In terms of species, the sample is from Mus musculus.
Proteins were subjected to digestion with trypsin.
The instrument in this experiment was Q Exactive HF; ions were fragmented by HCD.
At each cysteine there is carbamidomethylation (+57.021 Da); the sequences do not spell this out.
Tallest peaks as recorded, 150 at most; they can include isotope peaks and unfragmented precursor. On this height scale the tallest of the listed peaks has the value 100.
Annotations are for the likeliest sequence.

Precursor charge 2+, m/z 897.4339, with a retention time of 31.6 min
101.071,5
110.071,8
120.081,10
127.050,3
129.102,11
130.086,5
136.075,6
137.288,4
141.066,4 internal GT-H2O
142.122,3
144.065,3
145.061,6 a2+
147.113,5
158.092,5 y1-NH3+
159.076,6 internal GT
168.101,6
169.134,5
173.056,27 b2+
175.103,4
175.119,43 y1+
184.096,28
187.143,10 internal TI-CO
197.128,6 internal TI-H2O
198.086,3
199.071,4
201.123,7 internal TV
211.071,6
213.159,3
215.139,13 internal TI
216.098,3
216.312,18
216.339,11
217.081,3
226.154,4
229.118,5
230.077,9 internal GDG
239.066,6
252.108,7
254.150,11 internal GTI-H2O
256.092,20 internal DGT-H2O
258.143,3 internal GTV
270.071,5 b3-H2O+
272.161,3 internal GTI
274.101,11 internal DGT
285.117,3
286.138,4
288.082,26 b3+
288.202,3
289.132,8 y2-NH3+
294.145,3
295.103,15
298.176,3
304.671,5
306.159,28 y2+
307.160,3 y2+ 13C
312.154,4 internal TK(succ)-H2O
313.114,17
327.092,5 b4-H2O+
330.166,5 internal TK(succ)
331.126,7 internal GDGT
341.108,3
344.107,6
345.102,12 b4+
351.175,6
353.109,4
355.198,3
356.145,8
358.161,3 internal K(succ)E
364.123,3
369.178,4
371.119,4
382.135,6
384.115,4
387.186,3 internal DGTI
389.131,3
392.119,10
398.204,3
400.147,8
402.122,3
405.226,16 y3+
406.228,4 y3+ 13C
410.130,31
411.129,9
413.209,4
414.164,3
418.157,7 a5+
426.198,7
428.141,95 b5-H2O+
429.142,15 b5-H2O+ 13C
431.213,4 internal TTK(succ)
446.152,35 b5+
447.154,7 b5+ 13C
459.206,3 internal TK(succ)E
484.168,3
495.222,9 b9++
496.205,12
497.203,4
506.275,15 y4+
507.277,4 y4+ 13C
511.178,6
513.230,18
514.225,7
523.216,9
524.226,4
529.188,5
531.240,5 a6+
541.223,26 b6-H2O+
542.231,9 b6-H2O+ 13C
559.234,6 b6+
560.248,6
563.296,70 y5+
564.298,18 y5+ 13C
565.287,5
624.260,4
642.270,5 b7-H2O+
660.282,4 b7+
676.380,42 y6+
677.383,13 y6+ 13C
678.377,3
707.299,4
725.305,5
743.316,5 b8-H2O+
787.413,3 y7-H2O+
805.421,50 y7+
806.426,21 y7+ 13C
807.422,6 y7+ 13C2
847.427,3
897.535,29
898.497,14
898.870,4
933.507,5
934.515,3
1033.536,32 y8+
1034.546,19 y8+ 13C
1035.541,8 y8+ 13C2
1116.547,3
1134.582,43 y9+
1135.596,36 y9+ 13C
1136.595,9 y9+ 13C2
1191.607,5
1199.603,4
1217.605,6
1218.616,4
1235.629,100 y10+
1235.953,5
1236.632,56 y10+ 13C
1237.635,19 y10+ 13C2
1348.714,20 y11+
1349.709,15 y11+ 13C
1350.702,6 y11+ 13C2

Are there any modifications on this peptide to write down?
Yes, it is modified: succinylation on K9.

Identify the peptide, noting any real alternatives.
DGDGTITTK(succ)ELGTVMR - 99%

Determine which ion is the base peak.
The peak at m/z 1235.629 comes from y10+, that is, the last 10 residues (TTKELGTVMR), charge 1+.

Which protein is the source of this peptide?
Calmodulin-1 (Calm1, P0DP26), residues 23 to 38 (other genes whose proteins hold it: 1).

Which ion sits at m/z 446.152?
Ion: b5+. m/z: 446.152. Corresponds to the first 5 residues (DGDGT), charge 1+.